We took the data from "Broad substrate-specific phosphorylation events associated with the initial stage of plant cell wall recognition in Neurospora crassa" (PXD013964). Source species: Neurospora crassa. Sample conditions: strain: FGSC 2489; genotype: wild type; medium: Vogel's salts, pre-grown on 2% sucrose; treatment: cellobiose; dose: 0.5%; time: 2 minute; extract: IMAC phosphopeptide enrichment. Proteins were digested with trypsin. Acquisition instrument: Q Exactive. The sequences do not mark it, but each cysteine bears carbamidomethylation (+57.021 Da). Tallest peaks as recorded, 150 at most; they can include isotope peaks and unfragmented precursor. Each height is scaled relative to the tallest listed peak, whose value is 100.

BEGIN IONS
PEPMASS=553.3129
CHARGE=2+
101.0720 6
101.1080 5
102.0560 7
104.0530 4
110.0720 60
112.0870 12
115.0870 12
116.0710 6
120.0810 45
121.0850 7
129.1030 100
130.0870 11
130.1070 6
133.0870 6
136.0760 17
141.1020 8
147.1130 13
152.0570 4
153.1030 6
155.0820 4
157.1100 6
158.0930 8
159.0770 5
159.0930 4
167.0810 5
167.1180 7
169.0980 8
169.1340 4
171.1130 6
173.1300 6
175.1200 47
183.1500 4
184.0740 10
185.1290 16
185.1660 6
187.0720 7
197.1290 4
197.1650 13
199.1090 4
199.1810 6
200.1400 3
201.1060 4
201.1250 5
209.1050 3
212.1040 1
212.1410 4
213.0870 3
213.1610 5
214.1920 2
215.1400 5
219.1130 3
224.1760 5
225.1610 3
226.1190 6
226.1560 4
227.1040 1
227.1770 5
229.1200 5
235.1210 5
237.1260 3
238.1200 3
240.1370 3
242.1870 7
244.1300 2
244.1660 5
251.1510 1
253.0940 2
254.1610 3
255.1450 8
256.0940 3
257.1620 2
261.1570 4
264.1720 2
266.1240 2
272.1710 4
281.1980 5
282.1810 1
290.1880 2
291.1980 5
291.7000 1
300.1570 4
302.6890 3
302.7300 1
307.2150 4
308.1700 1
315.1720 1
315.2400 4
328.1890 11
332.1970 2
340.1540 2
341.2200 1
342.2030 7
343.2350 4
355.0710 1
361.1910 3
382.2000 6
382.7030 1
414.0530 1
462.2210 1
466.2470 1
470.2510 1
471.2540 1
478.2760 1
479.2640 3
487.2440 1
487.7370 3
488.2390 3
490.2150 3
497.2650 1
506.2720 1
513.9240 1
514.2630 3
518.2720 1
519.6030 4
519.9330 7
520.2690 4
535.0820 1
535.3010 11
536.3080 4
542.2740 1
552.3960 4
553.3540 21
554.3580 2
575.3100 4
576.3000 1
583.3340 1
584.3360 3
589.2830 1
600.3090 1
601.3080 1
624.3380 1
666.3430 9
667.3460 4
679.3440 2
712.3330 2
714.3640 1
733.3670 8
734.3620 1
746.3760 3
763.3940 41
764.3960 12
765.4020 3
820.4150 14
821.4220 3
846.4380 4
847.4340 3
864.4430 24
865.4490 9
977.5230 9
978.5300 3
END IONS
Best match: KITPMGGFVR (99%)
Modifications: none
Molecular formula: C50H84N14O12S
Error: -0.1 ppm
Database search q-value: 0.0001
Protein: Large ribosomal subunit protein uL3 (rpl-3, P59671)
Order taken from the database: G7-V9
Peak identities: {"175.1200": "y1", "120.0810": "F immonium", "763.3940": "y7", "864.4430": "y8", "764.3960": "y7 iso1", "112.0870": "R-NH3 immonium", "535.3010": "y5", "666.3430": "y6", "865.4490": "y8 iso1", "977.5230": "y9", "158.0930": "y1-NH3", "121.0850": "F immonium iso1", "242.1870": "b2", "157.1100": "y1-H2O", "382.2000": "y7(2+)", "101.1080": "a1", "224.1760": "b2-H2O", "104.0530": "M immonium", "846.4380": "y8-H2O", "667.3460": "y6 iso1", "343.2350": "b3", "315.2400": "a3", "536.3080": "y5 iso1", "225.1610": "b2-NH3", "847.4340": "y8-H2O iso1", "490.2150": "internal PMGGF", "978.5300": "y9 iso1", "361.1910": "internal GGFV", "765.4020": "y7 iso2", "214.1920": "a2", "257.1620": "y2-NH3", "518.2720": "y5-NH3", "589.2830": "internal PMGGFV", "382.7030": "y7(2+) iso1", "478.2760": "y4"}